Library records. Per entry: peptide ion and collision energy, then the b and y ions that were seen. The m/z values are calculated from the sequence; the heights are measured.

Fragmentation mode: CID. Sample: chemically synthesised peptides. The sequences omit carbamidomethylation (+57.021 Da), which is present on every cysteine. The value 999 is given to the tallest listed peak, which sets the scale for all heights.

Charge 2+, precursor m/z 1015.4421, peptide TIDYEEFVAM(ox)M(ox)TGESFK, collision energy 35
294.181(10) [y2]
330.166(20) [b3]
381.213(170) [y3]
493.229(20) [b4]
510.256(90) [y4]
567.277(180) [y5]
622.272(40) [b5]
640.289(10) [y11++]
668.325(170) [y6]
751.314(90) [b6]
769.331(10) [y13++]
815.360(200) [y7]
850.863(60) [y14++]
898.383(130) [b7]
908.376(90) [y15++]
962.396(490) [y8]
964.918(10) [y16++]
997.451(360) [b8]
1033.433(999) [y9]
1068.488(120) [b9]
1132.501(390) [y10]
1215.524(110) [b10]
1279.570(370) [y11]
1362.559(100) [b11]
1408.612(220) [y12]
1463.607(130) [b12]
1520.628(60) [b13]
1537.655(90) [y13]
1649.671(250) [b14]
1700.718(30) [y14]
1736.703(80) [b15]
1815.745(20) [y15]
1883.771(70) [b16]

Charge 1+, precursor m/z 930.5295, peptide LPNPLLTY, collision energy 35
325.187(90) [b3]
396.213(30) [y3]
422.240(120) [b4]
535.324(579) [b5]
606.350(609) [y5]
648.408(999) [b6]
720.393(100) [y6]
749.456(500) [b7]
817.445(130) [y7]

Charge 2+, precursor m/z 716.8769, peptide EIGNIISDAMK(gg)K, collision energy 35
243.134(20) [b2]
300.155(40) [b3]
389.251(100) [y2]
397.197(60) [y6++]
414.198(60) [b4]
510.281(260) [y8++]
520.291(90) [y3]
527.282(170) [b5]
567.303(50) [y9++]
591.328(190) [y4]
595.814(350) [y10++]
640.366(90) [b6]
643.824(20) [b11++]
652.356(80) [y11++]
706.355(120) [y5]
793.387(909) [y6]
842.425(50) [b8]
906.471(999) [y7]
913.463(20) [b9]
1019.555(150) [y8]
1044.503(30) [b10]
1133.598(30) [y9]
1190.620(90) [y10]
1286.641(70) [b11]

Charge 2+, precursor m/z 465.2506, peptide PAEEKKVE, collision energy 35
148.060(70) [y1]
169.097(320) [b2]
247.129(280) [y2]
298.140(90) [b3]
316.684(10) [y5++]
342.190(80) [b6++]
375.224(420) [y3]
381.206(260) [y6++]
391.724(999) [b7++]
416.724(410) [y7++]
427.182(230) [b4]
503.319(180) [y4]
555.277(110) [b5]
632.361(250) [y5]
683.372(270) [b6]
761.404(430) [y6]
782.441(190) [b7]
832.441(270) [y7]

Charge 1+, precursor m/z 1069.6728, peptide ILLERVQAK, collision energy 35
340.259(30) [b3]
346.208(30) [y3]
445.277(120) [y4]
469.302(130) [b4]
601.378(999) [y5]
625.403(899) [b5]
724.472(330) [b6]
730.421(80) [y6]
843.505(120) [y7]
852.530(539) [b7]
923.567(979) [b8]
956.589(80) [y8]

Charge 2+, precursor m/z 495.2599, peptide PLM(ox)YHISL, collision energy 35
211.144(90) [b2]
219.134(290) [y2]
329.655(240) [b5++]
332.218(60) [y3]
358.180(90) [b3]
386.197(350) [b6++]
429.713(999) [b7++]
446.733(20) [y7++]
469.277(50) [y4]
521.243(30) [b4]
632.340(80) [y5]
658.302(519) [b5]
771.386(440) [b6]
779.376(240) [y6]
858.418(40) [b7]
892.460(60) [y7]

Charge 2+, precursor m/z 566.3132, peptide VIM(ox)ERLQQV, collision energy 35
213.160(40) [b2]
246.145(110) [y2]
360.195(30) [b3]
374.203(50) [y3]
379.715(10) [b6++]
386.719(20) [y6++]
443.744(50) [b7++]
460.237(120) [y7++]
487.287(90) [y4]
489.238(100) [b4]
507.774(999) [b8++]
516.779(589) [y8++]
643.389(30) [y5]
645.339(60) [b5]
758.423(140) [b6]
772.431(70) [y6]
886.482(410) [b7]
919.467(140) [y7]
1014.540(10) [b8]

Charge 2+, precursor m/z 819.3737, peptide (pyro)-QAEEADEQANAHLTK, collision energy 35
248.160(90) [y2]
312.119(340) [b3]
361.245(230) [y3]
441.162(370) [b4]
498.303(440) [y4]
506.265(50) [y9++]
512.199(320) [b5]
563.778(110) [y10++]
569.341(320) [y5]
599.297(440) [y11++]
627.226(260) [b6]
663.818(290) [y12++]
683.383(679) [y6]
728.339(160) [y13++]
746.321(40) [b14++]
754.421(999) [y7]
756.268(180) [b7]
882.479(619) [y8]
884.327(50) [b8]
955.364(390) [b9]
1011.522(839) [y9]
1069.407(20) [b10]
1126.549(829) [y10]
1140.444(430) [b11]
1197.586(290) [y11]
1277.503(380) [b12]
1326.628(30) [y12]
1390.587(400) [b13]
1491.635(210) [b14]

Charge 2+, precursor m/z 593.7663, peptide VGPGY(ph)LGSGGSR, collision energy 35
376.194(20) [y4]
463.226(20) [y5]
515.721(999) [y10++]
520.247(80) [y6]
544.232(290) [y11++]
554.201(60) [b5]
633.331(90) [y7]
667.285(40) [b6]
724.307(10) [b7]
876.361(20) [y8]
933.383(20) [y9]
1030.435(10) [y10]

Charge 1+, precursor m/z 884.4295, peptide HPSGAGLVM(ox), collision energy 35
265.122(40) [y2]
435.227(50) [y4]
450.210(20) [b5]
506.264(20) [y5]
507.231(10) [b6]
563.286(220) [y6]
620.315(90) [b7]
650.318(999) [y7]
719.383(320) [b8]
747.371(460) [y8]

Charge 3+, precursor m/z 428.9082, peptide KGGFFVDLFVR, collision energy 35
175.119(50) [y1]
211.132(70) [y3++]
243.145(10) [b3]
267.674(240) [y4++]
269.145(20) [b5++]
274.187(509) [y2]
318.679(480) [b6++]
325.187(420) [y5++]
374.721(90) [y6++]
376.192(390) [b7++]
390.214(40) [b4]
421.256(999) [y3]
506.269(120) [b9++]
534.340(230) [y4]
537.282(519) [b5]
555.803(80) [b10++]
636.350(300) [b6]
649.367(539) [y5]
751.377(500) [b7]
864.461(80) [b8]

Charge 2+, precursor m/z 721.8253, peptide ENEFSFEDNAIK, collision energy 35
244.093(40) [b2]
260.197(50) [y2]
331.234(40) [y3]
373.135(90) [b3]
445.277(90) [y4]
520.204(80) [b4]
535.761(40) [y9++]
560.304(310) [y5]
600.283(40) [y10++]
607.236(80) [b5]
657.304(20) [y11++]
689.346(559) [y6]
754.304(30) [b6]
836.415(599) [y7]
883.347(60) [b7]
923.447(999) [y8]
998.374(30) [b8]
1070.515(400) [y9]
1112.417(20) [b9]
1183.454(30) [b10]
1199.558(100) [y10]
1296.538(80) [b11]

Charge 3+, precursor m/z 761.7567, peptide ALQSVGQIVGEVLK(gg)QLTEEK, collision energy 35
276.155(20) [y2]
313.187(50) [b3]
400.219(30) [b4]
405.198(40) [y3]
495.267(40) [y7++]
499.287(100) [b5]
506.246(60) [y4]
551.809(50) [y8++]
556.309(20) [b6]
601.343(20) [y9++]
619.330(20) [y5]
665.864(40) [y10++]
684.367(20) [b7]
694.375(839) [y11++]
743.909(110) [y12++]
747.388(60) [y6]
768.941(20) [b14++]
797.452(30) [b8]
800.451(70) [y13++]
832.970(30) [b15++]
864.481(150) [y14++]
889.512(20) [b16++]
892.991(909) [y15++]
896.520(30) [b9]
940.036(30) [b17++]
942.525(140) [y16++]
953.541(10) [b10]
986.042(999) [y17++]
989.526(20) [y7]
1050.071(420) [y18++]
1069.079(10) [b19++]
1181.652(10) [b12]
1294.737(10) [b13]

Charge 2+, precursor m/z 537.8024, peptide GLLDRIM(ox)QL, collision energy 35
171.113(30) [b2]
260.160(160) [y2]
284.197(60) [b3]
399.224(40) [b4]
407.196(380) [y3]
408.226(90) [b7++]
452.750(260) [y7++]
472.255(999) [b8++]
509.292(420) [y8++]
520.280(420) [y4]
555.325(90) [b5]
668.409(290) [b6]
676.381(60) [y5]
791.408(180) [y6]
815.444(519) [b7]
904.492(110) [y7]
943.503(120) [b8]